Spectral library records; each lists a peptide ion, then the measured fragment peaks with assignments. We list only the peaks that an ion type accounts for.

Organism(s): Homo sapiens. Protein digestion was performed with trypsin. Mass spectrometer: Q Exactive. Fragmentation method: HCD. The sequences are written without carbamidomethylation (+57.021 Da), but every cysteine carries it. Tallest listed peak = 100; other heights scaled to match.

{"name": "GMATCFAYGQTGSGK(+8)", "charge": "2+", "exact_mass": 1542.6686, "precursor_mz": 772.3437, "moz": [120.082, 133.043, 136.076, 145.098, 155.128, 161.075, 173.093, 189.070, 212.149, 260.107, 262.085, 280.111, 299.180, 308.106, 315.113, 333.123, 343.144, 356.202, 361.154, 379.145, 409.153, 457.251, 585.304, 642.332, 787.380, 805.396, 876.434, 1023.505, 1183.536, 1284.584], "h": [13, 15, 12, 18, 9, 45, 23, 83, 14, 37, 20, 21, 22, 12, 15, 10, 10, 30, 16, 19, 9, 61, 14, 100, 9, 91, 91, 80, 39, 25], "ion": ["immonium F", "immonium C(cam)", "immonium Y", "int AT-CO", "y1+", "a2+", "int AT", "b2+", "y2+", "b3+", "int TC", "int CF-CO", "y3+", "int CF", "int ATC-H2O", "int ATC", "b4-H2O+", "y4+", "b4+", "int CFA", "int TCF", "y5+", "y6+", "y7+", "y8-H2O+", "y8+", "y9+", "y10+", "y11+", "y12+"]}
How sure: 99%

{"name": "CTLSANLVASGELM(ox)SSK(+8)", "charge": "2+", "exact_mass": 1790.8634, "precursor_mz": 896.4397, "moz": [133.044, 137.117, 155.128, 234.091, 244.076, 262.086, 273.119, 329.192, 357.159, 375.172, 386.206, 444.195, 476.227, 589.312, 775.375, 798.410, 862.405, 869.448, 933.445, 968.521, 1032.509, 1195.647, 1259.635], "h": [36, 28, 44, 56, 66, 82, 51, 36, 51, 36, 44, 31, 28, 28, 33, 30, 59, 68, 100, 54, 84, 26, 28], "ion": ["a1+", "y1-H2O+", "y1+", "a2+", "b2-H2O+", "b2+", "int SAN", "y3+", "b3-H2O+", "b3+", "int LSAN", "b4-H2O+", "y4+", "y5+", "y7+", "y8-CH4SO+", "y8+", "y9-CH4SO+", "y9+", "y10-CH4SO+", "y10+", "y12-CH4SO+", "y12+"]}
How sure: 99%

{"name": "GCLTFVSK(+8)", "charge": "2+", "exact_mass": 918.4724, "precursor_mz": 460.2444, "moz": [120.081, 137.117, 155.128, 187.145, 190.065, 197.129, 215.140, 218.060, 219.150, 221.129, 224.149, 242.160, 247.145, 249.124, 331.143, 341.228, 344.198, 348.193, 362.208, 488.298, 589.344, 684.416, 702.430], "h": [38, 27, 27, 10, 40, 9, 13, 100, 9, 15, 20, 98, 9, 37, 5, 39, 52, 9, 22, 37, 78, 9, 98], "ion": ["immonium F", "y1-H2O+", "y1+", "int LT-CO", "a2+", "int LT-H2O", "int LT", "b2+", "int FV-CO", "int TF-CO", "y2-H2O+", "y2+", "int FV", "int TF", "b3+", "y3+", "int LTF-H2O", "int TFV", "int LTF", "y4+", "y5+", "y6-H2O+", "y6+"]}
How sure: 99%

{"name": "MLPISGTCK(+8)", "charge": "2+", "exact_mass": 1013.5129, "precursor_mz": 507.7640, "moz": [104.053, 133.043, 137.117, 155.128, 183.150, 211.145, 217.138, 245.133, 315.157, 385.703, 416.206, 455.218, 473.227, 542.248, 560.260, 673.344, 770.397], "h": [21, 3, 7, 5, 69, 20, 100, 17, 14, 58, 5, 3, 13, 7, 96, 32, 67], "ion": ["immonium M", "immonium C(cam)", "y1-H2O+", "y1+", "int LP-CO", "int LP", "a2+", "b2+", "y2+", "y7++", "y3+", "y4-H2O+", "y4+", "y5-H2O+", "y5+", "y6+", "y7+"]}
How sure: 99%